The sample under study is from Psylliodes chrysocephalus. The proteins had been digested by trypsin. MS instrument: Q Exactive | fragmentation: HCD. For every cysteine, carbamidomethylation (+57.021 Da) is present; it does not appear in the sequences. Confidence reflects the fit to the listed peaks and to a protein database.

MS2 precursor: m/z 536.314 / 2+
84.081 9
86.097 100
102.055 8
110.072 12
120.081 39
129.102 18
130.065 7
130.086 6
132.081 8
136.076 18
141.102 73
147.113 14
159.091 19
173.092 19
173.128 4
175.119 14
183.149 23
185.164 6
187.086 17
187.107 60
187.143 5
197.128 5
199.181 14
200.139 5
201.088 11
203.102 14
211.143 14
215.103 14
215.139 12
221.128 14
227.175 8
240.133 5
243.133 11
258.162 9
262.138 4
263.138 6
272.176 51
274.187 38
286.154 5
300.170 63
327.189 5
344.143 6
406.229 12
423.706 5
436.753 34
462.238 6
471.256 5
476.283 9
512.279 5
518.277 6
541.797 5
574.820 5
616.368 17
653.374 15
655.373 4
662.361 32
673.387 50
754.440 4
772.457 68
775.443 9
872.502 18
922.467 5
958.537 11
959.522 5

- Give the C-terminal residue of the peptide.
  K, lysine.

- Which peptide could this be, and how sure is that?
  IWVGPLGTTK
How sure: 0.99

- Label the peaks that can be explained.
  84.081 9 imm. K-NH3
86.097 100 imm. L/I
102.055 8 none
110.072 12 none
120.081 39 none
129.102 18 y1-H2O
130.065 7 none
130.086 6 y1-NH3
132.081 8 none
136.076 18 none
141.102 73 none
147.113 14 y1
159.091 19 imm. W
173.092 19 none
173.128 4 none
175.119 14 none
183.149 23 none
185.164 6 none
187.086 17 none
187.107 60 none
187.143 5 none
197.128 5 none
199.181 14 none
200.139 5 none
201.088 11 none
203.102 14 none
211.143 14 none
215.103 14 none
215.139 12 none
221.128 14 none
227.175 8 none
240.133 5 none
243.133 11 none
258.162 9 none
262.138 4 none
263.138 6 none
272.176 51 a2
274.187 38 none
286.154 5 none
300.170 63 b2
327.189 5 none
344.143 6 none
406.229 12 y4
423.706 5 none
436.753 34 none
462.238 6 none
471.256 5 y9-NH3 2+
476.283 9 none
512.279 5 none
518.277 6 none
541.797 5 none
574.820 5 none
616.368 17 y6
653.374 15 none
655.373 4 y7-H2O
662.361 32 none
673.387 50 y7
754.440 4 y8-H2O
772.457 68 y8
775.443 9 none
872.502 18 none
922.467 5 none
958.537 11 y9
959.522 5 none

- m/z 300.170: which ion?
  Ion: b2. m/z: 300.170. Corresponds to the first 2 residues (IW), charge 1+.

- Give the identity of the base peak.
  The ion at m/z 86.097 is imm. L/I, corresponding to the immonium ion of leucine or isoleucine.

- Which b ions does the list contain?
  b2.

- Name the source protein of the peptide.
  Transglutaminase-like domain-containing protein (PSYICH_LOCUS6504, A0A9P0CU23), residues 181 to 190.